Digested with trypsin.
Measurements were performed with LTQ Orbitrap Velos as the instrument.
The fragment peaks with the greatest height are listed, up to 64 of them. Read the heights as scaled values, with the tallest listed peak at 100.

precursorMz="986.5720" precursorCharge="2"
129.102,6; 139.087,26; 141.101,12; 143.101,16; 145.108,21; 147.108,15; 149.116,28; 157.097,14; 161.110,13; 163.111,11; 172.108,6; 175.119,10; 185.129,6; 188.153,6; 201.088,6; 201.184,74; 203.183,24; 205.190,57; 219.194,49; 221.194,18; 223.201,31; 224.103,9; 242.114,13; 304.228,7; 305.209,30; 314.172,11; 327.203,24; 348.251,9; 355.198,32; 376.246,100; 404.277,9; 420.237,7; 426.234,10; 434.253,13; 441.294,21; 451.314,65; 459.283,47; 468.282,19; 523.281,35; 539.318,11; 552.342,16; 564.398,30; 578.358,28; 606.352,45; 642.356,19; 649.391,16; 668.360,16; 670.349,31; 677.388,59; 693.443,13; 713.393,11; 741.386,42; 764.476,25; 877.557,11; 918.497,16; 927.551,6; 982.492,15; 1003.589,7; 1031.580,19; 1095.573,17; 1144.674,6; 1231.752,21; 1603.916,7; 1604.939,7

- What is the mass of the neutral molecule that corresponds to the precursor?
  A neutral mass of 1971.129 Da follows from (m/z − 1.00728) × 2.

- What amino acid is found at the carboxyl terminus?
  The residue is lysine (K).

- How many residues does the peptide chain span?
  Residue count: 13.

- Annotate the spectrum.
  451.314 [y1] | 564.398 [y2] | 693.443 [y3] | 764.476 [y4] | 877.557 [y5] | 1231.752 [y9] | 376.246 [b1] | 523.281 [b2] | 670.349 [b3] | 741.386 [b4] | 982.492 [b7] | 1095.573 [b8] | 459.283 [b2-CH4SO] | 606.352 [b3-CH4SO] | 677.388 [b4-CH4SO] | 918.497 [b7-CH4SO] | 1031.580 [b8-CH4SO] | 348.251 [a1] | 642.356 [a3] | 713.393 [a4] | 224.103 [internal PSG-H2O] | 242.114 [internal PSG] | 355.198 [internal PSGI] | 539.318 [internal PSGIIA] | 305.209 [whole tag]

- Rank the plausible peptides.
  1) [+304.2054]-AM[+15.9949]FAPSGIIAEIK[+304.2054] (0.99)

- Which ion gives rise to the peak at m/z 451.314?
  The peak at m/z 451.314 is assigned to y1, which represents the last residue (K), charge 1+.

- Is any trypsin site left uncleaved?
  Zero.

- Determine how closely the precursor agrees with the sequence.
  The theoretical value, m/z 986.5735, yields a relative error of -1.5 ppm.